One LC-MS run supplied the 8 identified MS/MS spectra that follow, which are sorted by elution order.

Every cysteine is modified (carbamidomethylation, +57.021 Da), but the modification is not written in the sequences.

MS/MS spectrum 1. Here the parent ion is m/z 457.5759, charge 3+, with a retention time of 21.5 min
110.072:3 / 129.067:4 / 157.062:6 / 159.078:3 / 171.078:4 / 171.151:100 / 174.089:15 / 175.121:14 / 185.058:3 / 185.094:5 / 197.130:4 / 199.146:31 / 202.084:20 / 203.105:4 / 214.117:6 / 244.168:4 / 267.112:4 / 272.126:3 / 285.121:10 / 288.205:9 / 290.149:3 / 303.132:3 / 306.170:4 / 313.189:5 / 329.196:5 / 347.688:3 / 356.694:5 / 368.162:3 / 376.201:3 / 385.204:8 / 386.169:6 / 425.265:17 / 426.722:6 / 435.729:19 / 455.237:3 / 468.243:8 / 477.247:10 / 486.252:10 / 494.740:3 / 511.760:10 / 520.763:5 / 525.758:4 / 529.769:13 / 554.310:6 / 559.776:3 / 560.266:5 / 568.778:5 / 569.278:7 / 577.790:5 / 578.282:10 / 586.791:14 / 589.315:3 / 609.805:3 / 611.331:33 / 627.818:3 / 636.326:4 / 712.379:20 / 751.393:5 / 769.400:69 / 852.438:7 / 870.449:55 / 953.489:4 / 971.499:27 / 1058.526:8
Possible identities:
1. VVNSTTGTGEHLR (prob. 0.99)
Fragment matches: 110.072 -> imm(H); 159.078 -> TG internal; 171.151 -> a2; 174.089 -> NS-CO internal; 175.121 -> y1; 185.094 -> TT-H2O internal; 199.146 -> b2; 202.084 -> NS internal; 203.105 -> TT internal; 267.112 -> EH internal; 285.121 -> NST-H2O internal; 288.205 -> y2; 303.132 -> NST internal; 306.170 -> y5^2+; 313.189 -> b3; 347.688 -> y6-H2O^2+; 356.694 -> y6^2+; 376.201 -> y7-H2O^2+; 385.204 -> y7^2+; 425.265 -> y3; 426.722 -> y8-H2O^2+; 435.729 -> y8^2+; 477.247 -> y9-H2O^2+; 486.252 -> y9^2+; 520.763 -> y10-H2O^2+; 529.769 -> y10^2+; 554.310 -> y4; 577.790 -> y11-H2O^2+; 578.282 -> y11-NH3^2+; 586.791 -> y11^2+; 611.331 -> y5; 627.818 -> y12-NH3^2+; 636.326 -> y12^2+; 712.379 -> y6; 751.393 -> y7-H2O; 769.400 -> y7; 852.438 -> y8-H2O; 870.449 -> y8; 953.489 -> y9-H2O; 971.499 -> y9; 1058.526 -> y10

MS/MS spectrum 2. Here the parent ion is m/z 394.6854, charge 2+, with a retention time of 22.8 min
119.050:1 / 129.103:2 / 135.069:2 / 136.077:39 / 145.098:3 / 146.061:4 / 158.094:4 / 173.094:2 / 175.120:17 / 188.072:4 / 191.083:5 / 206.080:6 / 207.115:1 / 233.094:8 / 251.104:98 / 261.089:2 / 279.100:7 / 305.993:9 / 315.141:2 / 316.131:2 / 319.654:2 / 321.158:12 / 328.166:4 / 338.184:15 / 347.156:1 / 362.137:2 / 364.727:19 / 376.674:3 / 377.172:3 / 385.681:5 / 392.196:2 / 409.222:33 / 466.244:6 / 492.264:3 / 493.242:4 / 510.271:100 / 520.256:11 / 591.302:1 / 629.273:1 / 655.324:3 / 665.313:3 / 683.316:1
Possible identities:
1. DYTAYR (prob. 0.95)
Fragment matches: 136.077 -> imm(Y); 145.098 -> TA-CO internal; 158.094 -> y1-NH3; 173.094 -> TA internal; 175.120 -> y1; 251.104 -> a2; 261.089 -> b2-H2O; 279.100 -> b2; 321.158 -> y2-NH3; 328.166 -> y5-H2O^2+; 338.184 -> y2; 362.137 -> b3-H2O; 385.681 -> parent-H2O^2+; 392.196 -> y3-NH3; 409.222 -> y3; 492.264 -> y4-H2O; 493.242 -> y4-NH3; 510.271 -> y4; 655.324 -> y5-H2O

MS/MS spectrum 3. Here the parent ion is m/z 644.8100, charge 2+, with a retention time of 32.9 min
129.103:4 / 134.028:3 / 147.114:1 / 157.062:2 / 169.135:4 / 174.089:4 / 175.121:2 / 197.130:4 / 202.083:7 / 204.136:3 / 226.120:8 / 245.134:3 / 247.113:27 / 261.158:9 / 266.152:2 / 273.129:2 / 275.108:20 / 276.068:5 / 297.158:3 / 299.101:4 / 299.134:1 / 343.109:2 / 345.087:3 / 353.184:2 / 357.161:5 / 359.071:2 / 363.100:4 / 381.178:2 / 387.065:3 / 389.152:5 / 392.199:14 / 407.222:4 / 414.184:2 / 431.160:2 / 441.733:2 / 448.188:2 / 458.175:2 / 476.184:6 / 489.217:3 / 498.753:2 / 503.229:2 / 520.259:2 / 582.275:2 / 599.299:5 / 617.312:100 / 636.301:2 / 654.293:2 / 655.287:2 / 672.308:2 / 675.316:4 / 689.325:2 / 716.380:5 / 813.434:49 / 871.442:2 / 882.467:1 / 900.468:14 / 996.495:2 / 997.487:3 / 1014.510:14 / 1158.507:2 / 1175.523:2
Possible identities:
1. LCN[Deamidated]SPVPQMGGK (prob. 0.99)
Fragment matches: 129.103 -> y1-H2O; 147.114 -> y1; 169.135 -> PV-CO internal; 197.130 -> PV internal; 204.136 -> y2; 226.120 -> PQ internal; 261.158 -> y3; 276.068 -> CN[Deamidated] internal; 345.087 -> CN[Deamidated]S-H2O internal; 357.161 -> PQM internal; 363.100 -> CN[Deamidated]S internal; 389.152 -> b3; 392.199 -> y4; 407.222 -> y8^2+; 414.184 -> PQMG internal; 441.733 -> y9-H2O^2+; 448.188 -> a4; 458.175 -> b4-H2O; 476.184 -> b4; 503.229 -> y5-NH3; 520.259 -> y5; 617.312 -> y6; 636.301 -> parent-NH3^2+; 654.293 -> b6-H2O; 655.287 -> b6-NH3; 672.308 -> b6; 716.380 -> y7; 813.434 -> y8; 900.468 -> y9; 997.487 -> y10-H2O; 1158.507 -> y11-NH3; 1175.523 -> y11

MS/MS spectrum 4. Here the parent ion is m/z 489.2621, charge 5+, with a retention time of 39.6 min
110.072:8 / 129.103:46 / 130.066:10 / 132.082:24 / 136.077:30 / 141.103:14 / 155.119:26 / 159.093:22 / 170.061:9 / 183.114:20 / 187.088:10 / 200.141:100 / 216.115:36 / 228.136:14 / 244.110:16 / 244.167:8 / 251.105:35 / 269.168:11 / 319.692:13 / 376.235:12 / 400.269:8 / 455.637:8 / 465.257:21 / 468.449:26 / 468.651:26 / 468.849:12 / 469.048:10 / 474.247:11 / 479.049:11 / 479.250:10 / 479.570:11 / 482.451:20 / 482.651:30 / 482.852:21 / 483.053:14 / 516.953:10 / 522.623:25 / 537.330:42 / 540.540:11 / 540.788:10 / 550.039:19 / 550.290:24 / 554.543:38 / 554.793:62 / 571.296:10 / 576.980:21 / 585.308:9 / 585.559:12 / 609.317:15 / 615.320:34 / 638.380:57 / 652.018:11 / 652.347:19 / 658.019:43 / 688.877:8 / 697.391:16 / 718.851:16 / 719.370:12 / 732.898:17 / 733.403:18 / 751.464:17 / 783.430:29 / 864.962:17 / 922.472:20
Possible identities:
1. NIGWKDYTAYRWHLTHRPK (prob. 0.99)
Fragment matches: 110.072 -> imm(H); 129.103 -> y1-H2O; 136.077 -> imm(Y); 159.093 -> imm(W); 200.141 -> a2; 216.115 -> GW-CO internal; 228.136 -> b2; 244.110 -> GW internal; 244.167 -> y2; 269.168 -> y4^2+; 319.692 -> y5^2+; 376.235 -> y6^2+; 400.269 -> y3; 465.257 -> y10^3+; 522.623 -> y12^3+; 537.330 -> y4; 576.980 -> y13^3+; 615.320 -> y14^3+; 638.380 -> y5; 658.019 -> y15^3+; 688.877 -> y10-NH3^2+; 697.391 -> y10^2+; 751.464 -> y6; 783.430 -> y12^2+; 864.962 -> y13^2+; 922.472 -> y14^2+

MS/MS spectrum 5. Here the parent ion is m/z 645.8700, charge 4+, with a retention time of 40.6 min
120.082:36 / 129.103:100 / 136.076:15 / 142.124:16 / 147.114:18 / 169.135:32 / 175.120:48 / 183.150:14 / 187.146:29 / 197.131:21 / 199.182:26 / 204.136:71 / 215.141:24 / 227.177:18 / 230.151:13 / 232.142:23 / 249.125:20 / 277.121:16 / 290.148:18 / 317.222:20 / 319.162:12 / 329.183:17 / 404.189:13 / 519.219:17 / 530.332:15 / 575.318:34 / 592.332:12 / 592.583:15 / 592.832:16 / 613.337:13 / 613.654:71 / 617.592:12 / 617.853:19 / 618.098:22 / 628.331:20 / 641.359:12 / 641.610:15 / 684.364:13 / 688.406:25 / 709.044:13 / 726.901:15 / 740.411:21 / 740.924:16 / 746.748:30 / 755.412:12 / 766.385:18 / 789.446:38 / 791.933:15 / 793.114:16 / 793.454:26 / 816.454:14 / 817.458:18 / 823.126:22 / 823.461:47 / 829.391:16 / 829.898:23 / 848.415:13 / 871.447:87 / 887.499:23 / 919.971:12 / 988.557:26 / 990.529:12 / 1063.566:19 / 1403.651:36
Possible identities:
1. ITKIMRQKEGFFLTAQLKQDGK (prob. 0.99)
Fragment matches: 120.082 -> imm(F); 129.103 -> y1-H2O; 147.114 -> y1; 187.146 -> a2; 197.131 -> b2-H2O; 204.136 -> y2; 215.141 -> b2; 319.162 -> y3; 575.318 -> y5; 592.332 -> y20^4+; 592.583 -> y20^4+ isotope; 592.832 -> y20^4+ 2nd isotope; 613.337 -> y16^3+; 641.359 -> parent-H2O^4+; 641.610 -> parent-NH3^4+; 688.406 -> y6; 709.044 -> y18^3+; 726.901 -> y13^2+; 740.411 -> b12^2+; 746.748 -> y19^3+; 789.446 -> y20^3+; 793.114 -> b20^3+; 793.454 -> b20^3+ isotope; 816.454 -> y7; 823.126 -> y21^3+; 823.461 -> y21^3+ isotope; 887.499 -> y8; 988.557 -> y9

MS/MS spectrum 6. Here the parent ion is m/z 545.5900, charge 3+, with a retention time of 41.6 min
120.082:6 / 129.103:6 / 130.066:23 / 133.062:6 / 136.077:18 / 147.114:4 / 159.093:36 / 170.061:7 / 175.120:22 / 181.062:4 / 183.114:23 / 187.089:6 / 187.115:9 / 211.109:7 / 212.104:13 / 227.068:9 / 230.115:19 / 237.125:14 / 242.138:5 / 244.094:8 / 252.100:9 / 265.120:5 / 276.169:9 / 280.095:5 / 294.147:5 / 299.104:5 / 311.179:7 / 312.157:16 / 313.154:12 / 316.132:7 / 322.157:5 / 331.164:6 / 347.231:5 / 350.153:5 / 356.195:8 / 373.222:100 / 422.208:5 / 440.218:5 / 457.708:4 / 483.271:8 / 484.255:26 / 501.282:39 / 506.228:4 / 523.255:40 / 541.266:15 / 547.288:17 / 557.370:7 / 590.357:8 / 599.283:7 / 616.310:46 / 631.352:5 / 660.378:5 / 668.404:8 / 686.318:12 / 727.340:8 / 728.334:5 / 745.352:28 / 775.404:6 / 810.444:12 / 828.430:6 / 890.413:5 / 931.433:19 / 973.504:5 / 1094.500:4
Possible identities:
1. [Gln->pyro-Glu]-QVTQTYWEDQPTR (prob. 0.99)
Fragment matches: 136.077 -> imm(Y); 159.093 -> imm(W); 175.120 -> y1; 183.114 -> a2; 187.115 -> y3^2+; 211.109 -> b2; 212.104 -> TQ-H2O internal; 230.115 -> TQ internal; 237.125 -> TY-CO internal; 242.138 -> y4-H2O^2+; 244.094 -> DQ internal; 265.120 -> TY internal; 276.169 -> y2; 294.147 -> b3-H2O; 312.157 -> b3; 313.154 -> TQT-H2O internal; 316.132 -> WE internal; 322.157 -> YW-CO internal; 331.164 -> TQT internal; 350.153 -> YW internal; 356.195 -> y3-NH3; 373.222 -> y3; 422.208 -> b4-H2O; 440.218 -> b4; 457.708 -> y7-NH3^2+; 483.271 -> y4-H2O; 484.255 -> y4-NH3; 501.282 -> y4; 523.255 -> b5-H2O; 541.266 -> b5; 599.283 -> y5-NH3; 616.310 -> y5; 686.318 -> b6-H2O; 727.340 -> y6-H2O; 745.352 -> y6; 890.413 -> b7; 931.433 -> y7; 1094.500 -> y8

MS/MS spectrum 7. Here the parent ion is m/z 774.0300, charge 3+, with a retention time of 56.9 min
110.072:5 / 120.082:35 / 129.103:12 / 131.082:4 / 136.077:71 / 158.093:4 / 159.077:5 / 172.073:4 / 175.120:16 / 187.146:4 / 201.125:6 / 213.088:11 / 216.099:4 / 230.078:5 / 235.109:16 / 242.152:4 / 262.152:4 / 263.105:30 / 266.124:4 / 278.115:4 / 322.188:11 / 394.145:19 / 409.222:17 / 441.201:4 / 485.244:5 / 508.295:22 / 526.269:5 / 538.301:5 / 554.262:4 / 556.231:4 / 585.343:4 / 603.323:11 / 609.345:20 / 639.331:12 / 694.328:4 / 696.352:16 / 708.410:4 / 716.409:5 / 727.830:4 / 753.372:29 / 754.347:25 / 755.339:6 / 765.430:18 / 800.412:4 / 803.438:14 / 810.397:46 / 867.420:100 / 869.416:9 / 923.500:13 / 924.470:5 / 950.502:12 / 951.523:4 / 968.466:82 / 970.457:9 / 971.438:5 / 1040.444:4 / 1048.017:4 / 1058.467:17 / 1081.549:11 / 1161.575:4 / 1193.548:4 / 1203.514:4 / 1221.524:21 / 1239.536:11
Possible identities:
1. YGYGLGTGGYSYITGGGGMVFSR (prob. 0.90)
Fragment matches: 120.082 -> imm(F); 131.082 -> GT-CO internal; 136.077 -> imm(Y); 158.093 -> y1-NH3; 159.077 -> GT internal; 172.073 -> GGG internal; 175.120 -> y1; 216.099 -> GTG internal; 235.109 -> FS internal; 262.152 -> y2; 278.115 -> GYG internal; 409.222 -> y3; 508.295 -> y4; 526.269 -> a5; 554.262 -> b5; 639.331 -> y5; 694.328 -> b7-H2O; 696.352 -> y6; 753.372 -> y7; 810.397 -> y8; 867.420 -> y9; 968.466 -> y10; 971.438 -> b10-H2O; 1058.467 -> b11-H2O; 1081.549 -> y11; 1221.524 -> b12-H2O; 1239.536 -> b12

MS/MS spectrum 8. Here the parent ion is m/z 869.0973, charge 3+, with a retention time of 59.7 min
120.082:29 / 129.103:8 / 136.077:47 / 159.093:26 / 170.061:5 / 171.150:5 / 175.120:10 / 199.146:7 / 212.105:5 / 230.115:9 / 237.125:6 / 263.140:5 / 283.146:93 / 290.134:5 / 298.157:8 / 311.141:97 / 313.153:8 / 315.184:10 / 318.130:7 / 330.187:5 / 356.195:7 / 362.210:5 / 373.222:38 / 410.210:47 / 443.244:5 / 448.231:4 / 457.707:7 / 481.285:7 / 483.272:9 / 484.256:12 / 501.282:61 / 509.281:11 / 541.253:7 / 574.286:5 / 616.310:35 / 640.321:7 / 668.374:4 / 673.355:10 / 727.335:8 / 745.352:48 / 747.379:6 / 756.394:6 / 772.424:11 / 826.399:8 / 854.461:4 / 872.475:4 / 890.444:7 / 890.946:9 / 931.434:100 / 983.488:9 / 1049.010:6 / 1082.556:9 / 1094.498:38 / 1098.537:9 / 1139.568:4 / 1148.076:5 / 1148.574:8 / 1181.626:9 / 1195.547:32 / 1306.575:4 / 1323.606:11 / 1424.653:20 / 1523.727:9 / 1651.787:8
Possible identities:
1. FYVVMWKQVTQTYWEDQPTR (prob. 0.99)
Fragment matches: 120.082 -> imm(F); 136.077 -> imm(Y); 159.093 -> imm(W); 171.150 -> VV-CO internal; 175.120 -> y1; 199.146 -> VV internal; 212.105 -> TQ-H2O internal; 230.115 -> TQ internal; 263.140 -> YV internal; 283.146 -> a2; 290.134 -> MW-CO internal; 311.141 -> b2; 315.184 -> WK internal; 318.130 -> MW internal; 330.187 -> VVM internal; 356.195 -> y3-NH3; 362.210 -> YVV internal; 373.222 -> y3; 410.210 -> b3; 443.244 -> WKQ internal; 457.707 -> y7-NH3^2+; 481.285 -> a4; 483.272 -> y4-H2O; 484.256 -> y4-NH3; 501.282 -> y4; 509.281 -> b4; 574.286 -> MWKQ internal; 616.310 -> y5; 640.321 -> b5; 727.335 -> y6-H2O; 745.352 -> y6; 756.394 -> b12^2+; 826.399 -> b6; 890.444 -> y14^2+; 890.946 -> y14^2+ isotope; 931.434 -> y7; 983.488 -> y15^2+; 1049.010 -> y16^2+; 1082.556 -> b8; 1094.498 -> y8; 1098.537 -> y17^2+; 1139.568 -> y18-NH3^2+; 1148.076 -> y18^2+; 1148.574 -> y18^2+ isotope; 1181.626 -> b9; 1195.547 -> y9; 1306.575 -> y10-NH3; 1323.606 -> y10; 1424.653 -> y11; 1523.727 -> y12; 1651.787 -> y13

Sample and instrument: Sample from Homo sapiens. Peptides were generated by digestion with trypsin. Fragmentation technique: HCD.